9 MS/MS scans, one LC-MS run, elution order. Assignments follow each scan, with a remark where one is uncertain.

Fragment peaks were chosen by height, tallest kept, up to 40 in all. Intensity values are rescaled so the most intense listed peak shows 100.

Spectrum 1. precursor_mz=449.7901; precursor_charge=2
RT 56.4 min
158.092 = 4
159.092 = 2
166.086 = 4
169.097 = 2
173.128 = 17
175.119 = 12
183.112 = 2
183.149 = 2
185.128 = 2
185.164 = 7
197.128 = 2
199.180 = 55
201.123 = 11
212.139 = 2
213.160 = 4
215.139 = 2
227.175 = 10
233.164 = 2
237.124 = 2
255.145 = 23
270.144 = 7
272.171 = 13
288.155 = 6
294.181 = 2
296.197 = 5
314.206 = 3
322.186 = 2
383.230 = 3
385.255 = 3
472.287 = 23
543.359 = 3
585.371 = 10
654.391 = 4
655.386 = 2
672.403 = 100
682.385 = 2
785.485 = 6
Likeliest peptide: LISISIPR - 0.99
Intensity explained: 87%
Neutral mass: 897.566 Da
Ion assignments: 175.119: y_1; 272.171: y_2; 385.255: y_3; 472.287: y_4; 585.371: y_5; 672.403: y_6; 785.485: y_7; 227.175: b_2; 314.206: b_3; 158.092: y_1-NH3; 255.145: y_2-NH3; 654.391: y_6-H2O; 296.197: b_3-H2O; 199.180: a_2; 173.128: int. IS-CO; 183.112: int. IS-H2O; 201.123: int. IS; 270.144: int. SIS-H2O; 288.155: int. SIS

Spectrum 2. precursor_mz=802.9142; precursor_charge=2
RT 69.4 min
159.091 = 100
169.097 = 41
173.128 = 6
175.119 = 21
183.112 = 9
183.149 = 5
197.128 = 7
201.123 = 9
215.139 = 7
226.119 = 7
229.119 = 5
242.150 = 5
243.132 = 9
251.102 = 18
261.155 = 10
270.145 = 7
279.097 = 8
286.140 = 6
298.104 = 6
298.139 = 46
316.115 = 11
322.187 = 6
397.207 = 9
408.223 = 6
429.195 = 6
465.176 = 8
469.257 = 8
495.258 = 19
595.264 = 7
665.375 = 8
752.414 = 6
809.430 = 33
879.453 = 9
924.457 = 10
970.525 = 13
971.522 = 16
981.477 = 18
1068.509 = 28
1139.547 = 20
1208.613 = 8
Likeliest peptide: [+26.0157]-AAEVDTLGDLVSFNK - 0.90
Intensity explained: 27%
Neutral mass: 1603.814 Da
Ion assignments: 261.155: y_2; 408.223: y_3; 495.258: y_4; 879.453: y_8; 1208.613: y_11; 169.097: b_2; 298.139: b_3; 397.207: b_4; 270.145: a_3; 286.140: int. LGD

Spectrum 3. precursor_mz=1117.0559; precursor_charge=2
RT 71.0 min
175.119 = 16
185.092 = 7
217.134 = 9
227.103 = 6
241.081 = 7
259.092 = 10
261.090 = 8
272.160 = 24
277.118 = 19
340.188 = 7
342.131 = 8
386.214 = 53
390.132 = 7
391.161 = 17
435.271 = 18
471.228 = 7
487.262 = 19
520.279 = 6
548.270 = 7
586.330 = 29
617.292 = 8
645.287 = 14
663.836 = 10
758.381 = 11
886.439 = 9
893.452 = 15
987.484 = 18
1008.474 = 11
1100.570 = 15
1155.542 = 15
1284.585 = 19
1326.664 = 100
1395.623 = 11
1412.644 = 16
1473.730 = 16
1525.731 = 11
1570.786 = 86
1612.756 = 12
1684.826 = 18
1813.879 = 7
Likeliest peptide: TGLFENPFPELTQGDVTPGGR with an M+1 precursor - 0.99
Intensity explained: 72%
Neutral mass: 2232.097 Da (M+1 peak)
Ion assignments: 175.119: y_1; 386.214: y_4; 487.262: y_5; 586.330: y_6; 758.381: y_8; 886.439: y_9; 987.484: y_10; 1100.570: y_11; 1326.664: y_13; 663.836: y_13++; 1473.730: y_14; 1570.786: y_15; 1684.826: y_16; 1813.879: y_17; 272.160: b_3; 548.270: b_5; 645.287: b_6-NH3; 520.279: a_5; 227.103: int. PE; 277.118: int. FE; 340.188: int. PEL; 391.161: int. FEN

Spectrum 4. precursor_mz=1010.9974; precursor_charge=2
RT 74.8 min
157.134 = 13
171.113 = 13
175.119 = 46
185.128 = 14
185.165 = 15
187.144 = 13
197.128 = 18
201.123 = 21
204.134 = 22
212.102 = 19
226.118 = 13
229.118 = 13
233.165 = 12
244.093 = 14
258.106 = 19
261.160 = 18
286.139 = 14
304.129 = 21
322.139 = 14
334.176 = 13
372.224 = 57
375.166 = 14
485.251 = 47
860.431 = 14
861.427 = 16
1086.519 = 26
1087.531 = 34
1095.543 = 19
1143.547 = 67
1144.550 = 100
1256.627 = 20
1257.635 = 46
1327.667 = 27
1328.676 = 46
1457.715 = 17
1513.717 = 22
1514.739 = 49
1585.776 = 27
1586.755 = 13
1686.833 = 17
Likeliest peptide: IGYTAGEAIGPELFDFYR with an M+2 precursor - 0.99
Intensity explained: 58%
Neutral mass: 2019.980 Da (M+2 peak)
Ion assignments: 175.119: y_1; 485.251: y_3; 860.431: y_6; 1086.519: y_8; 1143.547: y_9; 1256.627: y_10; 1327.667: y_11; 1513.717: y_13; 171.113: b_2; 334.176: b_3; 258.106: int. AGE; 304.129: int. GYT-H2O; 322.139: int. GYT; 861.427: y_6 M+1; 1087.531: y_8 M+1; 1144.550: y_9 M+1; 1257.635: y_10 M+1; 1328.676: y_11 M+1

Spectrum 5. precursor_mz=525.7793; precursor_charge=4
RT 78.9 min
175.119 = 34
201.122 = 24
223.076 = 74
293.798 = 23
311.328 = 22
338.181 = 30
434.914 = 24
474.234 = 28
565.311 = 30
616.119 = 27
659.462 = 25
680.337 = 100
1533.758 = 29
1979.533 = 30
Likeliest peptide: FRDEGKDVLLFVDNIYR with an M+1 precursor - 0.90
Intensity explained: 44%
Neutral mass: 2099.088 Da (M+1 peak)
Ion assignments: 175.119: y_1; 338.181: y_2; 565.311: y_4; 680.337: y_5; 474.234: b_8++

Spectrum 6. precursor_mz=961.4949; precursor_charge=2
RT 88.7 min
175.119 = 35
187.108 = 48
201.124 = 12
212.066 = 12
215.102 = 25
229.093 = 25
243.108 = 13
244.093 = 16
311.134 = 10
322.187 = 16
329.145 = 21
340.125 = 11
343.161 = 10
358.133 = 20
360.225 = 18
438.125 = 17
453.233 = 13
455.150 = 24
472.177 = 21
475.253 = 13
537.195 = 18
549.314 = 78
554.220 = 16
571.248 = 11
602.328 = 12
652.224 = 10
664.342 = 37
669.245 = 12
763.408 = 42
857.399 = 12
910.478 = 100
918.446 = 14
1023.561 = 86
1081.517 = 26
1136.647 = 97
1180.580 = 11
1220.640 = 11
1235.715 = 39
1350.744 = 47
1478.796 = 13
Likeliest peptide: DVNNQDVLLFVDNIFR with an M+1 precursor - 0.99
Intensity explained: 79%
Neutral mass: 1920.975 Da (M+1 peak)
Ion assignments: 175.119: y_1; 322.187: y_2; 549.314: y_4; 664.342: y_5; 763.408: y_6; 910.478: y_7; 1023.561: y_8; 1136.647: y_9; 1235.715: y_10; 1350.744: y_11; 1478.796: y_12; 215.102: b_2; 329.145: b_3; 571.248: b_5; 311.134: b_3-H2O; 554.220: b_5-NH3; 669.245: b_6-NH3; 187.108: a_2; 229.093: int. NN; 243.108: int. NQ; 244.093: int. QD; 343.161: int. QDV; 358.133: int. NQD; 472.177: int. NNQD; 475.253: int. LFVD

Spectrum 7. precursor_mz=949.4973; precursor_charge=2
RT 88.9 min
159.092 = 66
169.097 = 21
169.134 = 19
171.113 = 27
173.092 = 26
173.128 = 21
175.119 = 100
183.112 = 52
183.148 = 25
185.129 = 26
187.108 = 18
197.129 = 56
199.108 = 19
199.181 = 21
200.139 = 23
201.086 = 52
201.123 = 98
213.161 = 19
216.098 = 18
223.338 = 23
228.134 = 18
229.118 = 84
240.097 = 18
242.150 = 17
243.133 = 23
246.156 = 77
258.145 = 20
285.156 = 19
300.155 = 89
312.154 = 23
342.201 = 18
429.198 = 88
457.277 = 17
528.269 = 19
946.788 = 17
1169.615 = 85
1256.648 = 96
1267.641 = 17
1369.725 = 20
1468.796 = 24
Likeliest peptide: DLAEVISPIEQIIDDAR with an M+1 precursor - 0.99
Intensity explained: 63%
Neutral mass: 1896.980 Da (M+1 peak)
Ion assignments: 175.119: y_1; 246.156: y_2; 1169.615: y_10; 1256.648: y_11; 1369.725: y_12; 1468.796: y_13; 229.118: b_2; 300.155: b_3; 429.198: b_4; 528.269: b_5; 201.123: a_2; 173.092: int. AE-CO; 185.129: int. LA; 201.086: int. AE; 213.161: int. VI; 242.150: int. QI; 243.133: int. IE; 342.201: int. EVI

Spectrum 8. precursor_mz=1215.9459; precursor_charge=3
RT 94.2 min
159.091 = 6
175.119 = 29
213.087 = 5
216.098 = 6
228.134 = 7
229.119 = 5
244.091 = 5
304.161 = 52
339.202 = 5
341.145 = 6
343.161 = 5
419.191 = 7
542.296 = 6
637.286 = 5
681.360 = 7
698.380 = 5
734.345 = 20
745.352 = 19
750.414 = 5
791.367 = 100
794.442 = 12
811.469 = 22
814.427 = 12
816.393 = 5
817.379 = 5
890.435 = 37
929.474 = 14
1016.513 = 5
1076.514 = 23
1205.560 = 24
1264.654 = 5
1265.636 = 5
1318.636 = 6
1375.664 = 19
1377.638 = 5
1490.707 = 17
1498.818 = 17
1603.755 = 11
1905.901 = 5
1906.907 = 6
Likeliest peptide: LGVSVQNIPGGELYQALSSGALDGLEWVGPFADER with an M+1 precursor - 0.80; alternatively LGVSVQNIPGGELYQ[+0.9840]ALSSGALDGLEWVGPFADER - 0.05
Neutral mass: 3644.816 Da (M+1 peak)
Ion assignments (best match): 175.119: y_1; 304.161: y_2; 419.191: y_3; 637.286: y_5; 734.345: y_6; 791.367: y_7; 890.435: y_8; 1076.514: y_9; 1205.560: y_10; 1318.636: y_11; 1375.664: y_12; 1490.707: y_13; 1603.755: y_14; 1905.901: y_18; 698.380: b_7; 811.469: b_8; 339.202: b_4-H2O; 681.360: b_7-NH3; 794.442: b_8-NH3; 216.098: int. SGA; 228.134: int. VQ; 229.119: int. LD; 244.091: int. GGE; 341.145: int. PGGE; 159.091: imm. W; 1906.907: y_18 M+1

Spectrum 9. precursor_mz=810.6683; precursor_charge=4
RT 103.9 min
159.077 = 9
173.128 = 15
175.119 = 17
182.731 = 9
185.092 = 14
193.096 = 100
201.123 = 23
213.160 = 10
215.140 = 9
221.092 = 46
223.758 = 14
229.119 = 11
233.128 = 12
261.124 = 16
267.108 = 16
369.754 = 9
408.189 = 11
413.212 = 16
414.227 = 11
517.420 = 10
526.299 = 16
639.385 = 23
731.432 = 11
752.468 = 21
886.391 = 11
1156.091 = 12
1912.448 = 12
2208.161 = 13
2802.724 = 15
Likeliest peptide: GYLSPYFVTNPDKMTTELEDAIILLHEK with an M+2 precursor - 0.60; alternatively something else - 0.40
Neutral mass: 3238.644 Da (M+2 peak)
Ion assignments: 413.212: y_3; 526.299: y_4; 639.385: y_5; 752.468: y_6; 1156.091: y_20++; 221.092: b_2; 193.096: a_2; 173.128: int. LS-CO; 185.092: int. SP; 201.123: int. LS; 233.128: int. PY-CO; 261.124: int. PY; 267.108: int. HE; 408.189: int. PYF

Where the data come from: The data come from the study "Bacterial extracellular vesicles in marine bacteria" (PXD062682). Survey of bacterial extracellular vesicles (BEVs) in surface waters along a South Pacific Ocean transect, comparing BEV protein cargo with the cellular metaproteome across oceanic provinces (upwelling, transition, gyre, western region). The sample: organism: marine metagenome; setting: surface seawater, about 6 m depth, South Pacific Ocean. Digestion: trypsin. Fragmentation was carried out by HCD, with Q Exactive HF as the instrument.